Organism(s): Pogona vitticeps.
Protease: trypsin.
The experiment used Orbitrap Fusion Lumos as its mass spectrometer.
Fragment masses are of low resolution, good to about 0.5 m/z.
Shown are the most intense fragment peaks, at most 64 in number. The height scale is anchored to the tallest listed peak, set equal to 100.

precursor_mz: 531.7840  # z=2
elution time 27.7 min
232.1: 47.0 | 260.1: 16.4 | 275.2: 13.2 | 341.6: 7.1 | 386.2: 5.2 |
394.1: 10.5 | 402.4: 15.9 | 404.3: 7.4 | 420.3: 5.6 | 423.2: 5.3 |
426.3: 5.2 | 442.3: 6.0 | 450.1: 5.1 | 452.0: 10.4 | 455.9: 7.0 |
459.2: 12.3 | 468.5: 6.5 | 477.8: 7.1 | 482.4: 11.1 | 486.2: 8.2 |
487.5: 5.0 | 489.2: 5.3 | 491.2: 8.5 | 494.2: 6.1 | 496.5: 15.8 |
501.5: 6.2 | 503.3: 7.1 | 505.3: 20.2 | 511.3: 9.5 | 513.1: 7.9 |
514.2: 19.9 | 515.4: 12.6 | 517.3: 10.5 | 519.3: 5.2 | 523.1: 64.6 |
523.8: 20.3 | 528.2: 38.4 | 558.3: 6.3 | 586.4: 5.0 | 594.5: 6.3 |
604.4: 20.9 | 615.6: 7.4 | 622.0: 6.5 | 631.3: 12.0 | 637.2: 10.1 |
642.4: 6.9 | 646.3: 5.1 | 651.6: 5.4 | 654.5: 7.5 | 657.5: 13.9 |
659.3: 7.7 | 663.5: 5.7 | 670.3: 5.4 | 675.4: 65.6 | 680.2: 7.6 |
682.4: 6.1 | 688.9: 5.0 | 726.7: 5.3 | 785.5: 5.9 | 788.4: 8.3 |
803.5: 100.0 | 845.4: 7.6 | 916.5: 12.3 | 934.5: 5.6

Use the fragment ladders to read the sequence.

The precursor ion (m/z 531.7840, charge 2+) has a neutral mass of 1061.553 Da.

Take water plus a proton (19.018) as the start and read the y series from the C-terminus:
y? 275.2: +256.2 = a gap consistent with K/Q + K/Q
y? 404.3: +129.1 = E
y? 505.3: +101.0 = T
y? 604.4: +99.1 = V
y? 675.4: +71.0 = A
y? 803.5: +128.1 = K/Q
Beyond the last y ion, up to the whole peptide (MH+): 259.1 = a gap that fits C(+57.02) + V, or K/Q + M (order open)

b series, N-terminal end first, starting from the mass of a proton (1.007):
b2 260.1: +259.1 = a gap that fits C(+57.02) + V, or K/Q + M (order open)
b4 459.2: +199.1 = a gap that fits A + K/Q (order open)
b5 558.3: +99.1 = V
b6 659.3: +101.0 = T
b7 788.4: +129.1 = E
b8 845.4: +57.0 = G
b9 916.5: +71.1 = A
Delta mass, final b ion to full peptide (MH+ minus water): 128.1 = K/Q

So far the sequence reads [259.1 Da](K/Q)AVTEGA(K/Q), with masses in place of the unread parts.

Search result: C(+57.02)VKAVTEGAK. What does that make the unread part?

C(+57.02)V accounts for the 259.1 gap (calc. 259.099).
The whole peptide comes to 1061.554 Da, against 1061.553 measured.

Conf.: near certain, 99%
Ions assigned: {"y3+": 275.2, "y4+": 404.3, "y5+": 505.3, "y6+": 604.4, "y7+": 675.4, "y8+": 803.5, "y8++": 402.4, "y9++": 452.0, "b2+": 260.1, "b4+": 459.2, "b5+": 558.3, "b6+": 659.3, "b7+": 788.4, "b8+": 845.4, "b9+": 916.5, "y4-H2O+": 386.2, "y6-H2O+": 586.4, "y7-H2O+": 657.5, "y8-H2O+": 785.5, "b4-NH3+": 442.3, "b6-NH3+": 642.4, "a2+": 232.1, "a6+": 631.3, "p-H2O++": 523.1}